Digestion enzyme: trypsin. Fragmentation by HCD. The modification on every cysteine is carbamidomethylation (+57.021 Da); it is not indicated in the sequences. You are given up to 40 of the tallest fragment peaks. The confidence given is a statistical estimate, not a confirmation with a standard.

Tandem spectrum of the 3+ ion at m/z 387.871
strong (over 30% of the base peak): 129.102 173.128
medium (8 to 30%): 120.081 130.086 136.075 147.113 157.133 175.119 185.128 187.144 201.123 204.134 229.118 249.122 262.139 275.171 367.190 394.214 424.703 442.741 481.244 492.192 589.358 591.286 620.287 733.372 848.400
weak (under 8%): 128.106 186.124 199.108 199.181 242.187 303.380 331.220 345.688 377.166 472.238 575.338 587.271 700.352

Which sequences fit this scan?
SIIDLKDDDK - firm, 99%

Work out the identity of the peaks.
129.10 (y1-H2O); 130.09 (y1-NH3); 147.11 (y1); 173.13 (a2); 201.12 (b2); 229.12 (internal ID); 242.19 (internal LK); 262.14 (y2); 367.19 (y6(2+)); 377.17 (y3); 424.70 (y7(2+)); 472.24 (y8-H2O(2+)); 481.24 (y8(2+)); 492.19 (y4); 620.29 (y5); 733.37 (y6); 848.40 (y7)

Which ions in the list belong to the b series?
b2.

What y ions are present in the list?
y1, y2, y3, y4, y5, y6, y7 and y8.

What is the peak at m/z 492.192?
The ion at m/z 492.192 is y4, corresponding to the last 4 residues (DDDK), charge 1+.

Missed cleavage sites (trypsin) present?
1 in total, after K6.